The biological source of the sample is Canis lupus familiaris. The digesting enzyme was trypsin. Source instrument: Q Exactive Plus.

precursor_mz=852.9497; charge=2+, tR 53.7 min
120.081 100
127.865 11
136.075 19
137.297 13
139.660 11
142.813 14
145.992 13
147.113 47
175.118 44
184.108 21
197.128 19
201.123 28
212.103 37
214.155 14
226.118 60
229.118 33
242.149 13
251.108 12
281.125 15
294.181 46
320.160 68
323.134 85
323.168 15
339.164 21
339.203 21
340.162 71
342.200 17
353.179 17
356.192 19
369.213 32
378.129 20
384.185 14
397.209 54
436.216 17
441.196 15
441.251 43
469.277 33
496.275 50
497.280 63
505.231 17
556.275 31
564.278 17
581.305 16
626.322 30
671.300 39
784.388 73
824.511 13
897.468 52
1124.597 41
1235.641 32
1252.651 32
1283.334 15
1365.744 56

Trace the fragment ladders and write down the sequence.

The precursor at m/z 852.9497 with charge 2+ has a neutral mass of 1703.885 Da.

y series (read from the C-terminus; start 19.018, water plus a proton):
y1 147.113: +128.095 = K
y2 294.181: +147.068 = F
y3 441.251: +147.070 = F
y4 556.275: +115.024 = D
y5 671.300: +115.025 = D
y6 784.388: +113.088 = L/I
y7 897.468: +113.080 = L/I
y9 1124.597: +227.129 = a mass that would fit A + R, or L/I + N, or Q + V
y10 1252.651: +128.054 = Q
y11 1365.744: +113.093 = L/I
The whole peptide (MH+) lies 339.15 above the last y ion, matching an open gap

b series from the N-terminal end, starting value H+ (1.007):
b2 212.103: +211.096 = a mass that would fit N + P
b3 340.162: +128.059 = Q
b5 581.305: +241.143 = a mass that would fit L/I + Q

The steps fix {211.096}QLQ{227.129}LLDDFFK, where a mass stands for residues that they leave open. L stands for leucine or isoleucine, which have the same mass.

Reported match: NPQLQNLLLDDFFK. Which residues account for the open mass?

NP accounts for the 211.096 gap (calc. 211.096).
NL accounts for the 227.129 gap (calc. 227.127).
The peptide's calculated mass is 1703.888 Da.

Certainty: 0.99
Peak labels: 120.081 -> immonium F; 323.134 -> b3-NH3; 784.388 -> y6; 340.162 -> b3; 226.118 -> internal-PQ; 1365.744 -> y11; 897.468 -> y7; 147.113 -> y1; 294.181 -> y2; 441.251 -> y3; 1124.597 -> y9; 671.300 -> y5; 212.103 -> b2; 469.277 -> internal-LQNL; 229.118 -> internal-LD; 1252.651 -> y10; 1235.641 -> y10-NH3; 556.275 -> y4; 201.123 -> internal-LD-CO; 339.203 -> internal-PQL; 184.108 -> a2; 378.129 -> internal-DDF; 356.192 -> internal-LQN; 436.216 -> b4-NH3; 564.278 -> b5-NH3; 342.200 -> internal-LLD; 581.305 -> b5; 214.155 -> internal-QL-CO; 242.149 -> internal-QL